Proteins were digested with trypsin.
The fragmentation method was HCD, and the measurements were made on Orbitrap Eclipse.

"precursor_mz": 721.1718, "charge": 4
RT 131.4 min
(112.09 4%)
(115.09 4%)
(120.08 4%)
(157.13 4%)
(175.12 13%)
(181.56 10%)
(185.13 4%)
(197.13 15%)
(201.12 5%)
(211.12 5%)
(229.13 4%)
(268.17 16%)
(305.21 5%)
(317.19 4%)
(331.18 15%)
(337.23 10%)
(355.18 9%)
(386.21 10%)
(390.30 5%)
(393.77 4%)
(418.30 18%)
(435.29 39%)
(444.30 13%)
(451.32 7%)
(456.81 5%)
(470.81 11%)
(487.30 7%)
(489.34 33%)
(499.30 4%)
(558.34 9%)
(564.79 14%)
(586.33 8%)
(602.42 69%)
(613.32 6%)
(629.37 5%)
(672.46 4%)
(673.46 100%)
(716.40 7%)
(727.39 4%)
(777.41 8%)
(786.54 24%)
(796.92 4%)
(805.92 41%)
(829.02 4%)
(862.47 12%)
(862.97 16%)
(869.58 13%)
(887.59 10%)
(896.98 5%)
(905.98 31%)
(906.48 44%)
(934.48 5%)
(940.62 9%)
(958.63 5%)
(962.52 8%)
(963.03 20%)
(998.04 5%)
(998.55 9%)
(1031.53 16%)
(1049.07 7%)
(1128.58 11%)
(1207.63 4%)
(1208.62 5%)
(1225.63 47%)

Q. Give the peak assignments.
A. R-NH3 immonium at 112.09, internal AL-CO at 157.13, y1 at 175.12, internal AL at 185.13, internal IS at 201.12, y2-NH3 at 229.13, whole tag at 305.21, y3 at 317.19, internal GTAR at 386.21, a1 at 390.30, b1 at 418.30, y5 at 487.30, b2 at 489.34, y6 at 558.34, y12(2+) at 564.79, b3 at 602.42, y13(2+) at 613.32, y7 at 629.37, b4 at 673.46, y8 at 716.40, y16(2+) at 777.41, b5 at 786.54, y17-H2O(2+) at 796.92, y17(2+) at 805.92, b14(2+) at 829.02, y18(2+) at 862.47, y18(2+)+i at 862.97, b6-H2O at 869.58, b6 at 887.59, y19-H2O(2+) at 896.98, y19(2+) at 905.98, y19(2+)+i at 906.48, y10 at 934.48, b7-H2O at 940.62, b7 at 958.63, y20(2+) at 962.52, y21(2+) at 998.04, y21(2+)+i at 998.55, y11 at 1031.53, y12 at 1128.58, y13-H2O at 1207.63, y13-NH3 at 1208.62, y13 at 1225.63

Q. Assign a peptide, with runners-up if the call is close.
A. {"(tmtpro)-IALALTAISLGTARPPPSMSAAGLAAR": "secure, 99%"}

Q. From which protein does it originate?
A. Serine/arginine repetitive matrix protein 2 (SRRM2, Q9UQ35), residues 2181 to 2207.